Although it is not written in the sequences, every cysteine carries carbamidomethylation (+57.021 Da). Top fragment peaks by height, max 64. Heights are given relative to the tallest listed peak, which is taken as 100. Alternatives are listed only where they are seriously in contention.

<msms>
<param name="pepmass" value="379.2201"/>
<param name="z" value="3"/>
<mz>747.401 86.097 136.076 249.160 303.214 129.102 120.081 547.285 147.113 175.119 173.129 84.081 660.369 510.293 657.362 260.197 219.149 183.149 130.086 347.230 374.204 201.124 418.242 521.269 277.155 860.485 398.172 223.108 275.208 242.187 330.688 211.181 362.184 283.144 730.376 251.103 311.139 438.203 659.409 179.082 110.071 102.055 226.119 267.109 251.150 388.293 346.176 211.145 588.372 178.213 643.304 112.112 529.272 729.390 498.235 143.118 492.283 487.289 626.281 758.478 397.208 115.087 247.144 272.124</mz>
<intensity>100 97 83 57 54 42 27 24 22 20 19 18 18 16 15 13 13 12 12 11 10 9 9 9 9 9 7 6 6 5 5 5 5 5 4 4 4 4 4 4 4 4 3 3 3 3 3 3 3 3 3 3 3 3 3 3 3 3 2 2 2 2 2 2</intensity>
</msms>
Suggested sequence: IFKSIN[+0.9840]VWK
Reliability: very likely, 90%
Calculated mass: 1134.6437 Da
Share of listed intensity explained: 45%
Backbone bonds with an ion: 4 of 8
Observed mass: 1134.638 Da
Stretches of unproven order: I1-K3, N6-W8
Fragment matches:
  84.081 immonium K-NH3
  86.097 immonium L/I
  120.081 immonium F
  129.102 y1-H2O
  130.086 y1-NH3
  147.113 y1
  330.688 y5^2
  374.204 y6^2
  529.272 y4-H2O
  547.285 y4
  660.369 y5
  729.390 y6-H2O
  730.376 y6-NH3
  747.401 y6

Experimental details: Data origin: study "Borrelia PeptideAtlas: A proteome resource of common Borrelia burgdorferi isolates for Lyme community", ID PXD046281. Origin (species): Borreliella burgdorferi. The sample: run type: fraction series; strain: B31-5A4; extract: total proteome, high pH reversed-phase fractionation; fraction: fraction 1.